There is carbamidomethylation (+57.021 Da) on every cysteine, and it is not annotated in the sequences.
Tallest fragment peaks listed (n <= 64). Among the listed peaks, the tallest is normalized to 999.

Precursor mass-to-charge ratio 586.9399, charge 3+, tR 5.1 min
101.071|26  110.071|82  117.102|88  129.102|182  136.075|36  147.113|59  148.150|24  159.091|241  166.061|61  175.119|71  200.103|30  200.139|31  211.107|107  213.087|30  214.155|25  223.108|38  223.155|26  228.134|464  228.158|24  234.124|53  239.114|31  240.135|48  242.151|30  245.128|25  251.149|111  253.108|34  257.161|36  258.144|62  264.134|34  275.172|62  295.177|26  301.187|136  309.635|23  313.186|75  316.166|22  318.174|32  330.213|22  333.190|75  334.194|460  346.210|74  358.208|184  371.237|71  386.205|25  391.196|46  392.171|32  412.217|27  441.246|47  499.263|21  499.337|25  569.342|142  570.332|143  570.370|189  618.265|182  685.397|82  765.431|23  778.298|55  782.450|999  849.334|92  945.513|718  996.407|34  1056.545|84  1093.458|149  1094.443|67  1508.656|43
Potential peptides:
  IHTGEKPFACPECGR (90%)
Chemical formula: C74H115N23O23S2
Monoisotopic mass: 1757.7978 Da
Backbone bonds with an ion: 8 of 14
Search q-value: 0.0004
Fragment ions: y1 at 175.119; y3 at 392.171; y5 at 618.265; y5^2+ at 309.635; y6 at 778.298; y7 at 849.334; y8 at 996.407; y9 at 1093.458; y13 at 1508.656; b2 at 251.149; a2 at 223.155; imm H at 110.071
Likely co-fragmented peptide: VQYPDAKPVR, charge 2, m/z 586.83; its peaks: b2 at 228.134; y3 at 371.237; b3 at 391.196; y4 at 499.337; y5 at 570.370; y6 at 685.397; y7 at 782.450; y8 at 945.513

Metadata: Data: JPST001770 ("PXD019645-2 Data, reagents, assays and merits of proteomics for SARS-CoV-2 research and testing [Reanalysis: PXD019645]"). Enzyme: trypsin. The mass spectrometer was Orbitrap Fusion Lumos.